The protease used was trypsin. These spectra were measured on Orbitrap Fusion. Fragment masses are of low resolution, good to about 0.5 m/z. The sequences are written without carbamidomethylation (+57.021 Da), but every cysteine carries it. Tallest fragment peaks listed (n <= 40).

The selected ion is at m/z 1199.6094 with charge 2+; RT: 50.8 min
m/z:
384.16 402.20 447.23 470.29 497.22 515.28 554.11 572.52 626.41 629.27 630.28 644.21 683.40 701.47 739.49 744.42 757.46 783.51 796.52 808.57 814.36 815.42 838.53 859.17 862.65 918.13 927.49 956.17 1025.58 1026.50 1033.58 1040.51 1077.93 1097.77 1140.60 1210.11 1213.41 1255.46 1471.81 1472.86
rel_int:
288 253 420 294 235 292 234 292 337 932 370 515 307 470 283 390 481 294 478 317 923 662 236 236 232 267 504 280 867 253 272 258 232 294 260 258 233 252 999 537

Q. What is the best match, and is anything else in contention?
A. SGADALEIGIPFSDPLADGPTVQK
Conf.: 0.99

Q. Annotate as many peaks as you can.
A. 384.16 b5-H2O | 402.20 b5 | 497.22 b6-H2O | 515.28 b6 | 572.52 y5 | 629.27 y6 | 630.28 y6 13C | 644.21 b7 | 739.49 b8-H2O | 744.42 y7 | 757.46 b8 | 814.36 b9 | 927.49 b10 | 1025.58 y10 | 1026.50 y10 13C | 1140.60 y11 | 1471.81 y14 | 1472.86 y14 13C

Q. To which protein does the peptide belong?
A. Tryptophan synthase alpha chain (trpA, P57365), residues 43 to 66.